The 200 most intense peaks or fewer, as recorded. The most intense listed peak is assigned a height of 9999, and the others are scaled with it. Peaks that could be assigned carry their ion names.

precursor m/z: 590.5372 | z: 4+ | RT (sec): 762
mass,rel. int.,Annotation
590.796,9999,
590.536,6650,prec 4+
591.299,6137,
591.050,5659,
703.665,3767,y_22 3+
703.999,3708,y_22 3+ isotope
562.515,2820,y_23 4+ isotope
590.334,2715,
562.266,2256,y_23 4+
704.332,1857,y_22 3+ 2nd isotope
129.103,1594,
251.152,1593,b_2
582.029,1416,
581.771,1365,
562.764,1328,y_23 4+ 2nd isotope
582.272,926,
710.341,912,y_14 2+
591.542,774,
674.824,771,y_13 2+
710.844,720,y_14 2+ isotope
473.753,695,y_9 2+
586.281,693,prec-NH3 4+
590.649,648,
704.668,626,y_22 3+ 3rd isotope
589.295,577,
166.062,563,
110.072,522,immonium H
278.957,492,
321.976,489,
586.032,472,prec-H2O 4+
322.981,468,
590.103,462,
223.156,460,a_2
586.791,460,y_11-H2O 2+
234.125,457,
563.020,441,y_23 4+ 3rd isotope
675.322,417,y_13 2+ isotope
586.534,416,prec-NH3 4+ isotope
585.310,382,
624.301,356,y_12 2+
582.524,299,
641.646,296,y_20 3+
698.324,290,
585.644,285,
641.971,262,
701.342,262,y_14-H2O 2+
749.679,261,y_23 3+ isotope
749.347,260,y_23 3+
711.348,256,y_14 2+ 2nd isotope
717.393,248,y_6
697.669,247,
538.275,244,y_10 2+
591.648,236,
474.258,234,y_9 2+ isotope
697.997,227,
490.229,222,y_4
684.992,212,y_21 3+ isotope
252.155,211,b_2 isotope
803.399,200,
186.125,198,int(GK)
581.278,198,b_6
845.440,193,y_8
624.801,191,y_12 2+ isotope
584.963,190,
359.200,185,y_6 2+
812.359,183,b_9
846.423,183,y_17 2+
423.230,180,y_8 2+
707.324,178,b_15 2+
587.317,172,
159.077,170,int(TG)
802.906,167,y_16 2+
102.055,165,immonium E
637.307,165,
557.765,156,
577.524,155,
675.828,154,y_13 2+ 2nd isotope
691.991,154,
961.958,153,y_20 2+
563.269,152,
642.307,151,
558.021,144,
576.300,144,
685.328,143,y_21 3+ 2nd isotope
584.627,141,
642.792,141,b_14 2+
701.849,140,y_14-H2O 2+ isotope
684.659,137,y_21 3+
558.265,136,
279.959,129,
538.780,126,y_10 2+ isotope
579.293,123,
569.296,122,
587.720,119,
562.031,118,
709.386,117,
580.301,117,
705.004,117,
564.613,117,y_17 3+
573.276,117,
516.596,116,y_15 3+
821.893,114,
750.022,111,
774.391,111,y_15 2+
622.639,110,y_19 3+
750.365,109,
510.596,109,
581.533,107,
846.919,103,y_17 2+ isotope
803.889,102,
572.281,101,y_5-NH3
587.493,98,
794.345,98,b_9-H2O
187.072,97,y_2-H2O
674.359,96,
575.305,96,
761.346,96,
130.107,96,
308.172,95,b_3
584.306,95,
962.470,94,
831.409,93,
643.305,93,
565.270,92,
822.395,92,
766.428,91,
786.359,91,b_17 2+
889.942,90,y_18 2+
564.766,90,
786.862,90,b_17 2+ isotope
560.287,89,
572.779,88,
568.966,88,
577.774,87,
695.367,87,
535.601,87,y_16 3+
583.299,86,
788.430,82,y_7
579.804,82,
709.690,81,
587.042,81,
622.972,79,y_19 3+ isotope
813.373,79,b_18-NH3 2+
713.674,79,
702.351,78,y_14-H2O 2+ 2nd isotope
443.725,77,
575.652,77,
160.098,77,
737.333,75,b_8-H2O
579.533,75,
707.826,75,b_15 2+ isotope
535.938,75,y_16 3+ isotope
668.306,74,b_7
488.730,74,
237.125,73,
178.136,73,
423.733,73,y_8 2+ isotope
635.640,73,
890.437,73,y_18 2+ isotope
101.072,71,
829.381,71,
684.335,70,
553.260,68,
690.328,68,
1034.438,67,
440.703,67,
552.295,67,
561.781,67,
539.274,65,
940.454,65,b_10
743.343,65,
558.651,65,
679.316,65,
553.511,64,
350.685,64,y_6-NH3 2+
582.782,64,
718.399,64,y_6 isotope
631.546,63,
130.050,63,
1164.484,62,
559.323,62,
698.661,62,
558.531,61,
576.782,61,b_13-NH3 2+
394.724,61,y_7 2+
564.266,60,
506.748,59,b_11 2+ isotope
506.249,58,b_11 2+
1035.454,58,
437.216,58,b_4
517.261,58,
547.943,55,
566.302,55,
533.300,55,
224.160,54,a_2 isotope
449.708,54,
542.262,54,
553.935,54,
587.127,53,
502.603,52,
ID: LHGEGSSSGKATGDETGAKVERAD
Conf.: 99%
Chemical formula: C94H155N31O40
Monoisotopic mass: 2358.1048 Da
Error: +6.3 ppm
Share of listed intensity explained: 47%
Cleavages seen: 18 of 23
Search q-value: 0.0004
Source protein: Small ribosomal subunit protein eS1 (RPS3A, P61247)
Residues: 231-254
Order not shown by the fragments: G13-D14, K19-V20, E21-D24

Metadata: Taxon: Homo sapiens. The sample: genotype: wild type. The spectra come from peptides that were not subjected to protease digestion. MS used: Orbitrap Exploris 480.